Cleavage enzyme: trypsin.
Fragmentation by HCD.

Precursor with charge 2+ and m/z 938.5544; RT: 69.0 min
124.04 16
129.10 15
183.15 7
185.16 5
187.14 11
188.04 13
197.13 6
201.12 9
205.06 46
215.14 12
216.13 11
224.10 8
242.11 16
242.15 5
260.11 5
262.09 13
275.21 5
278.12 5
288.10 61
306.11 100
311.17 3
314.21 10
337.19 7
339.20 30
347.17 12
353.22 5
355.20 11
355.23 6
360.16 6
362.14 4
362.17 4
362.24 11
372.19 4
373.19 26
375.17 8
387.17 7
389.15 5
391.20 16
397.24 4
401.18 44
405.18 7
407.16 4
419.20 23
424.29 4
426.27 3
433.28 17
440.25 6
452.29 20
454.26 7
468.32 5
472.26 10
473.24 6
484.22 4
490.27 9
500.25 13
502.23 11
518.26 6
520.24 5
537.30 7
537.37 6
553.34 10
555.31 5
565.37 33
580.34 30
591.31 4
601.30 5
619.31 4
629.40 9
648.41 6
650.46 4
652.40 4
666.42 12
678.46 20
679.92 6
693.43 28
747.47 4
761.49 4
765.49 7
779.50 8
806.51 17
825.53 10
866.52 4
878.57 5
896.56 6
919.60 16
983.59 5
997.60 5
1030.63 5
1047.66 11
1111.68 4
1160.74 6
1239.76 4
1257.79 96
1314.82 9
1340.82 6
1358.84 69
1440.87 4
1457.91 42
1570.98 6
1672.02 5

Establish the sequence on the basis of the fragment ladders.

The uncharged mass of the precursor at m/z 938.5544 (2+) is 1875.094 Da.

y ions: C-terminus first, starting mass water plus a proton (19.018):
y2 275.21: +256.19 = possibly K + K
y3 362.24: +87.03 = S
y4 433.28: +71.04 = A
y5 580.34: +147.06 = F
y6 693.43: +113.09 = L/I
y7 806.51: +113.08 = L/I
y8 919.60: +113.09 = L/I
y9 1047.66: +128.06 = Q
y10 1160.74: +113.08 = L/I
y11 1257.79: +97.05 = P
y12 1358.84: +101.05 = T
y13 1457.91: +99.07 = V
The gap from the last y ion to the whole peptide (MH+) is 418.19, which corresponds to a gap that this step does not resolve

b ladder as read from the N-terminus, with a proton (1.007) as the base:
b2 205.06: +204.05 = a mass that would fit G + M(+15.99)
b3 306.11: +101.05 = T
b4 419.20: +113.09 = L/I
b5 518.26: +99.06 = V
b6 619.31: +101.05 = T

These steps get as far as {204.05}TLVTPLQLLLFAS{256.19}, leaving the gaps open. Any L could be I.

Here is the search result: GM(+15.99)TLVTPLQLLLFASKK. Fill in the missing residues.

The gap of 204.05 is GM(+15.99), calculated 204.057.
The gap of 256.19 is KK, calculated 256.190.
The whole peptide comes to 1875.090 Da, against 1875.094 measured.

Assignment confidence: secure, 99%
What each peak is:
306.11,b3
1257.79,y11
1358.84,y12
288.10,b3-H2O
205.06,b2
401.18,b4-H2O
1457.91,y13
565.37,int PLQLL
580.34,y5
339.20,int PLQ
693.43,y6
419.20,b4
678.46,int PLQLLL
452.29,int PLQL
433.28,y4
806.51,y7
242.11,b3-CH4SO
919.60,y8
391.20,a4
129.10,y1-H2O
500.25,b5-H2O
215.14,int TL
187.14,int TL-CO
216.13,int SK
1047.66,y9
362.24,y3
355.20,b4-CH4SO
314.21,int TLV
201.12,int VT
490.27,a5
629.40,y11++
454.26,b5-CH4SO
1160.74,y10
1340.82,y12-H2O
518.26,b5
440.25,int TPLQ
355.23,int LQL
197.13,int TL-H2O
679.92,y12++
468.32,int LQLL
601.30,b6-H2O
278.12,a3
275.21,y2
242.15,int LQ
555.31,b6-CH4SO
1030.63,y9-NH3
362.17,int M(+15.99)TL
619.31,b6
1440.87,y13-NH3
591.31,a6